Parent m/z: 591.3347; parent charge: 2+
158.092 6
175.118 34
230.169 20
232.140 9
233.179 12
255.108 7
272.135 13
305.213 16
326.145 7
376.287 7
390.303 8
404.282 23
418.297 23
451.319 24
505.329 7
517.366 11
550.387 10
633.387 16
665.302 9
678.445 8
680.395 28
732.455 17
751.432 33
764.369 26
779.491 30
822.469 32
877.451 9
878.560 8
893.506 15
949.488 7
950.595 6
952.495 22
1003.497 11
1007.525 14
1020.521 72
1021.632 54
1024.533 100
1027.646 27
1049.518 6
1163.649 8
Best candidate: [TMTpro]-LVM[Dioxidation]AAANR - 0.90
Molecular formula: C43[13C]7H89N13[15N]2O15S
Calculated mass: 1180.6559 Da
Intensity explained: 32%
Bonds covered: 7 of 7
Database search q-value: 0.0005
Residues the ladder does not order: none
Peak assignments:
- y1+, 175.118
- y6+, 665.302
- y7+, 764.369
- b1+, 418.297
- b2+, 517.366
- b3+, 680.395
- b4+, 751.432
- b5+, 822.469
- b6+, 893.506
- y1-NH3+, 158.092
- y2-NH3+, 272.135
- a1+, 390.303
- cleaved tag, 305.213

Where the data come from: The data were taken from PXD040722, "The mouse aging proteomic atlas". Sample: Mus musculus. Sample conditions: strain: C57BL/6J; genotype: wild type; mixed in run: ages 6, 15, 24 and 30 months. Proteolytic enzyme: trypsin. The spectra were recorded on Orbitrap Fusion Lumos.